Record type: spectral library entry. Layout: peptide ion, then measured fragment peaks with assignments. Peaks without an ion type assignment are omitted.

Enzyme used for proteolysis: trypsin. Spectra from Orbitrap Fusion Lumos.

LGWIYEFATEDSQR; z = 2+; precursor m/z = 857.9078
120.080 2 immonium F
136.076 5 immonium Y
158.092 1 y1-NH3
159.091 88 immonium W
171.112 2 b2
175.119 11 y1
216.113 2 int. GW-CO
244.108 20 int. GW
249.160 4 int. IY-CO
277.155 4 int. IY
286.150 2 y2-NH3
293.113 7 int. YE
300.170 2 int. WI
303.177 3 y2
329.196 2 a3
357.191 50 b3
373.184 2 y3-NH3
390.209 34 y3
406.195 3 int. IYE
440.180 3 int. YEF
442.281 7 a4
470.274 6 b4
488.211 3 y4-NH3
505.235 11 y4
520.254 1 int. GWIY
617.256 1 y5-NH3
634.277 7 y5
718.305 2 y6-NH3
735.324 21 y6
788.354 1 y7-H2O
789.343 2 y7-NH3
801.370 1 y13++
806.363 33 y7
935.416 2 y8-H2O
953.429 50 y8
1064.461 5 y9-H2O
1082.473 45 y9
1227.521 6 y10-H2O
1245.535 100 y10
1358.620 23 y11
Confidence: near certain, 99%

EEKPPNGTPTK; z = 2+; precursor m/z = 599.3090
129.102 80 y1-H2O
130.086 4 y1-NH3
147.112 7 y1
231.097 4 a2
241.082 3 b2-H2O
248.162 2 y2
345.212 18 y3
406.218 10 y8++
406.720 10 y8++ iso1
466.226 3 b4-H2O
467.225 10 int. PPNGT
503.285 2 y5
714.377 22 y7
811.429 100 y8
835.389 2 b8-H2O
939.523 17 y9
Confidence: near certain, 99%